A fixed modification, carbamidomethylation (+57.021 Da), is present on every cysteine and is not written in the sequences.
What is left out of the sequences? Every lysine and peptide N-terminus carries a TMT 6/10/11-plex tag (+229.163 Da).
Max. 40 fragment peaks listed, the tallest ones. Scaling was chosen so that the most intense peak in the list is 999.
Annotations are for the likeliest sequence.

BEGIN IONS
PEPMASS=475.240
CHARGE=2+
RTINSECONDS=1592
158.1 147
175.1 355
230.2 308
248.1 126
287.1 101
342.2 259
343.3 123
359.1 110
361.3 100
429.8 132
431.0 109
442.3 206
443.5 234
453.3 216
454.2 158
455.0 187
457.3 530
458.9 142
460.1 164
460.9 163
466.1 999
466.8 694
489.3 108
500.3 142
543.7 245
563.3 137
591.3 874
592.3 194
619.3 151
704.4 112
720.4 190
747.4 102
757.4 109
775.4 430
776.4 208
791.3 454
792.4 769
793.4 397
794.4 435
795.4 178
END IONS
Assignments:
- y1 +R, 175.1
- y3 +PS, 359.1
- b1 +G, 287.1
- b3 +GS, 431.0
- b4 +C, 591.3
- b6 +PS, 775.4
- y1-NH3, 158.1
- y3-NH3, 342.2
- b6-H2O, 757.4
- p-H2O 2+, 466.1
- b4 isotope, 592.3
- b6 isotope, 776.4
Likeliest peptide: GGSCPSR
Est. probability: 75%
Other contenders: anything else [25%]

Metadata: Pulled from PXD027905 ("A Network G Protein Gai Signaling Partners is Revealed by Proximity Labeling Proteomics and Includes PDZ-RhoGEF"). Organism: Homo sapiens. Digestion was done with trypsin. Note that the data were acquired on Orbitrap Fusion with CID fragmentation. Fragment tolerance: 0.5 m/z.